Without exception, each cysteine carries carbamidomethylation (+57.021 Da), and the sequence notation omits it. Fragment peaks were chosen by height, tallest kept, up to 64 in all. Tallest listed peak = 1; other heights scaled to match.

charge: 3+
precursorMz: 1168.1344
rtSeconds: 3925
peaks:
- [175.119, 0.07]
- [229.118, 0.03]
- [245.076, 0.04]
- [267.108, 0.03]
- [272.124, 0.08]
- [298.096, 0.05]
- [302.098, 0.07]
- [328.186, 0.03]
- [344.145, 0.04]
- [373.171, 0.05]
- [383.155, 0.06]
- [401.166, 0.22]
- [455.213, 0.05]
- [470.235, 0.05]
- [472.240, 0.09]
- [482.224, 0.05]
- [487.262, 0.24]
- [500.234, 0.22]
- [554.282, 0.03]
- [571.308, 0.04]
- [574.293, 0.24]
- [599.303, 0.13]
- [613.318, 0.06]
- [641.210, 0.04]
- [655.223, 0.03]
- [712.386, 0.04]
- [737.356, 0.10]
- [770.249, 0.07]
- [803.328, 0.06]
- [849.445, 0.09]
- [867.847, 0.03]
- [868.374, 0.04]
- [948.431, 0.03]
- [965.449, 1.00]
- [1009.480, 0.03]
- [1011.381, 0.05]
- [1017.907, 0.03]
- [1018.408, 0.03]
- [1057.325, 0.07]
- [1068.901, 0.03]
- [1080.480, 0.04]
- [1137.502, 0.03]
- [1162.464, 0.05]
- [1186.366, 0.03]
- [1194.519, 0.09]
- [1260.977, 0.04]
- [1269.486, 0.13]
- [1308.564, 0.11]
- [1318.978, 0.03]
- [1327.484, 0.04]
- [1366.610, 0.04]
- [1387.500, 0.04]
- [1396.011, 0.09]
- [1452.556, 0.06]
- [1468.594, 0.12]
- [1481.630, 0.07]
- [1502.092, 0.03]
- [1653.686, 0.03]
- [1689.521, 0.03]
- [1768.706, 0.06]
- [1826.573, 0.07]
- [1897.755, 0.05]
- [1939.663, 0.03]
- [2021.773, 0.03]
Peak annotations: y1 (175.119), y4 (487.262), y5 (574.293), y6 (737.356), y8 (965.449), y9 (1080.480), y10 (1137.502), y11 (1194.519), y12 (1308.564), y13 (1468.594), y14++ (803.328), y15++ (867.847), y18 (2021.773), y18++ (1011.381), y19++ (1068.901), y23++ (1327.484), y24++ (1396.011), y25++ (1452.556), y26++ (1502.092), b3 (272.124), b4 (401.166), b5 (500.234), b6 (599.303), b7 (712.386), b8 (849.445), b9 (1009.480), b12 (1366.610), b13 (1481.630), b15 (1653.686), b16 (1768.706), b17 (1897.755), b18++ (1017.907), b23++ (1269.486), y4-NH3 (470.235), y8-NH3 (948.431), y23-NH3++ (1318.978), y24-NH3++ (1387.500), b4-H2O (383.155), b5-H2O (482.224), a4 (373.171), a5 (472.240), a6 (571.308), precursor-NH3+++ (1162.464), internal-EV (229.118), internal-DE (245.076), internal-EH (267.108), internal-HC (298.096), internal-GDE (302.098), internal-EVV (328.186), internal-DEV (344.145), b18++ M+1 (1018.408)
Top candidate: VGDEVVIHCNQDDGDDEHCNGGDPMYSPSQR, very strong
Monoisotopic mass: 3501.3892 Da
Matched intensity: 88%
Bonds covered: 22 of 30
From protein: Crotonyl-CoA reductase (ccrA, Q5LXF6)
Protein positions: 122-152
Organism: Ruegeria pomeroyi
Observed mass: 3501.381 Da
Stretches of unproven order: V1-D3, N10-D12, G14-D15, P24-M25, P28-Q30

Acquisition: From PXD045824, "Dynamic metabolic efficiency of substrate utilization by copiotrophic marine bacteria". Species listed for the study: Alteromonas macleodii and Ruegeria pomeroyi DSS-3. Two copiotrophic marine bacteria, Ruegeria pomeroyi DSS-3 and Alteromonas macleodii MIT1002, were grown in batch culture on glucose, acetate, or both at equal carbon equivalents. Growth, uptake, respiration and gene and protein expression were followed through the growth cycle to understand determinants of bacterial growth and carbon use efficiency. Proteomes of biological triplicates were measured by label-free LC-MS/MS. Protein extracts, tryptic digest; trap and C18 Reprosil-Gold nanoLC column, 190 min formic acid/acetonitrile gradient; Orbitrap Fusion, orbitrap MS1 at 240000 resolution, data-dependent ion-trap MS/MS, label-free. Sample conditions: strain: DSS-3; material: cells; medium: acetate. The enzyme used for digestion was trypsin. The mass spectrometer used for acquisition was Orbitrap Fusion.